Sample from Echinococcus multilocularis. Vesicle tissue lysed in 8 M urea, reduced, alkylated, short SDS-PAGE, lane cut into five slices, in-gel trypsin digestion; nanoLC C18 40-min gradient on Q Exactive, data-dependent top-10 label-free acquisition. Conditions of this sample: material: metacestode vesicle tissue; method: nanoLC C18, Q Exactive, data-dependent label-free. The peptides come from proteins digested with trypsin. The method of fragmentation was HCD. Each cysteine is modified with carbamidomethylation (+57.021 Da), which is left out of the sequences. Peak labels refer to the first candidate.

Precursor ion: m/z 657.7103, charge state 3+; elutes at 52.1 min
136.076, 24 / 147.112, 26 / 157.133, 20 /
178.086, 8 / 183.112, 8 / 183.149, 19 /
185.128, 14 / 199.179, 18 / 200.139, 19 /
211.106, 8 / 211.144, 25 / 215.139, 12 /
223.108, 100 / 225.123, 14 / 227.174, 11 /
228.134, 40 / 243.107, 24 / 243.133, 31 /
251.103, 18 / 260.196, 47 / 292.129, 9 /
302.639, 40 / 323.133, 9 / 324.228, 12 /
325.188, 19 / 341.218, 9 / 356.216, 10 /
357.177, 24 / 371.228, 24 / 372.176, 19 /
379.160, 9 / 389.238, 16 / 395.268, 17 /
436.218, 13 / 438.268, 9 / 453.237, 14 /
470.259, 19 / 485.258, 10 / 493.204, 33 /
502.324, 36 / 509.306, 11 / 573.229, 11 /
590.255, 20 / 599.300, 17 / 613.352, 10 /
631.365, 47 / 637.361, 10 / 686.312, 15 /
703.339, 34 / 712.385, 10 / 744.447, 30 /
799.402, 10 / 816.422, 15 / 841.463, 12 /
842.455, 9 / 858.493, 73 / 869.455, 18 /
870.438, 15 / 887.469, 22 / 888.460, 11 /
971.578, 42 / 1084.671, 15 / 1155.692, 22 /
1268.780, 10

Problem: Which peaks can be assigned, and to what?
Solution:
  136.076 immonium Y
  147.112 y1+
  157.133 internal IA-CO
  183.149 internal PL-CO
  185.128 internal IA
  199.179 internal LI-CO
  200.139 internal LN-CO
  211.144 internal PL
  215.139 internal IE-CO
  223.108 a2+
  225.123 internal IE-H2O
  227.174 internal LI
  228.134 internal LN
  243.107 internal QN
  243.133 internal IE
  251.103 b2+
  260.196 y2+
  292.129 internal YQ
  324.228 internal PLI
  325.188 internal NPL
  341.218 internal LLN
  356.216 internal IEL
  357.177 internal NIE
  371.228 y3-H2O+
  372.176 internal ELE
  379.160 b3+
  389.238 y3+
  395.268 internal PLIA
  438.268 internal NPLI
  470.259 internal LNIE
  485.258 internal IELE
  493.204 b4+
  502.324 y4+
  573.229 b5-NH3+
  590.255 b5+
  613.352 y5-H2O+
  631.365 y5+
  686.312 b6-NH3+
  703.339 b6+
  744.447 y6+
  799.402 b7-NH3+
  816.422 b7+
  841.463 y7-NH3+
  858.493 y7+
  869.455 b8-H2O+
  870.438 b8-NH3+
  887.469 b8+
  971.578 y8+
  1084.671 y9+
  1155.692 y10+
  1268.780 y11+

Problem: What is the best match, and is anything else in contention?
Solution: SYQNPLIALLNIELELK
Probability: 99%

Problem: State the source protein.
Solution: T-complex protein 1 subunit eta (EmuJ_000576700, A0A068Y841), residues 231 to 247.